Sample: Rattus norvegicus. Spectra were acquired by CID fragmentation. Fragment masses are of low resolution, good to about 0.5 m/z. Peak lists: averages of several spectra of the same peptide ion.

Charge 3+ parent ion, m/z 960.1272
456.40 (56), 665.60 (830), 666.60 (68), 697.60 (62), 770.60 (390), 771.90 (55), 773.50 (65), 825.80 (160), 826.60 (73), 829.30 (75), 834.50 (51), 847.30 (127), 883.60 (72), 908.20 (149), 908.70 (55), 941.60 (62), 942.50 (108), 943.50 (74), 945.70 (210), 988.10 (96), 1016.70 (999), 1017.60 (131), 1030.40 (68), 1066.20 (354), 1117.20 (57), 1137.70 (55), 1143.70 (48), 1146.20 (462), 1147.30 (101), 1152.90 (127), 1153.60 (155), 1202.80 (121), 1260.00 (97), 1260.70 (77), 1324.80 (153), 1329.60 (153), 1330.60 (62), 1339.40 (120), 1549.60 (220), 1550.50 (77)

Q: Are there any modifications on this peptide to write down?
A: Yes. Mods: carbamidomethylation on C6 and carbamidomethylation on C9.

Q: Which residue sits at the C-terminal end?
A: Residue: lysine (K).

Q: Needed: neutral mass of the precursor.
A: 2877.360 Da, calculated as (m/z − 1.00728) × 3.

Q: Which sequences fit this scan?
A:
- TEEDLC(cam)VGC(cam)FQPIPMDSSDLKPVLK (confidence 0.99)

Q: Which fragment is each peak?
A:
y4: 456.40
y12²⁺: 665.60
y6: 697.60
y14²⁺: 770.60
y15-H2O²⁺ or y15-NH3²⁺: 825.80
b7-H2O: 829.30
b7: 847.30
y23³⁺: 883.60
y16²⁺: 908.20
y17²⁺: 988.10
y18²⁺: 1016.70
y19²⁺: 1066.20
y20²⁺: 1146.20
y21²⁺: 1202.80
y22²⁺: 1260.00
y23²⁺: 1324.80
y12: 1329.60
y12+i: 1330.60
b11: 1339.40
b13: 1549.60
b13+i: 1550.50

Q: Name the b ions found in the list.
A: b7, b11 and b13.